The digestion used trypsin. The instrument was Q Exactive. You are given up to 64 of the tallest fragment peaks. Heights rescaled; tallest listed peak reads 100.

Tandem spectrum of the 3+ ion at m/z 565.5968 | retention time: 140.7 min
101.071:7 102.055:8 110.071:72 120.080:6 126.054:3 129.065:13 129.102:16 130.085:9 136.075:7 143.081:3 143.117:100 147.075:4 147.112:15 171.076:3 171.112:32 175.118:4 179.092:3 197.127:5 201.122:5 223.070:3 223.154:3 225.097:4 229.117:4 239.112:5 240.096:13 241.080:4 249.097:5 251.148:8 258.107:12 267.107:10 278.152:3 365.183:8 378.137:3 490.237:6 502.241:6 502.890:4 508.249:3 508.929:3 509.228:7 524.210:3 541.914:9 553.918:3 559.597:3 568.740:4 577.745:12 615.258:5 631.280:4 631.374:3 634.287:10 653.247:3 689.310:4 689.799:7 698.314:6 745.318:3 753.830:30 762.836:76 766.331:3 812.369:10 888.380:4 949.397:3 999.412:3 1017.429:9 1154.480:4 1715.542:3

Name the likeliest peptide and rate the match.
- AVEQLHEEQEHSMK (prob. 99%)

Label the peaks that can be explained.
{"101.071": "immonium Q", "102.055": "immonium E", "110.071": "immonium H", "129.102": "y1-H2O", "130.085": "y1-NH3", "143.117": "a2", "147.112": "y1", "171.112": "b2", "201.122": "internal VE-CO", "223.154": "internal LH-CO", "225.097": "internal HS", "229.117": "internal VE", "239.112": "internal HE-CO", "240.096": "internal EQ-H2O", "249.097": "internal HE-H2O", "251.148": "internal LH", "258.107": "internal EQ", "267.107": "internal HE", "278.152": "y2", "365.183": "y3", "502.241": "y4", "508.249": "internal EQLH", "524.210": "internal HEEQ", "541.914": "y13³⁺", "559.597": "precursor-H2O³⁺", "568.740": "y9-H2O²⁺", "577.745": "y9²⁺", "631.280": "y5", "634.287": "y10²⁺", "689.310": "y11-H2O²⁺", "689.799": "y11-NH3²⁺", "698.314": "y11²⁺", "753.830": "y12-H2O²⁺", "762.836": "y12²⁺", "812.369": "y13²⁺", "888.380": "y7", "999.412": "y8-H2O", "1017.429": "y8", "1154.480": "y9"}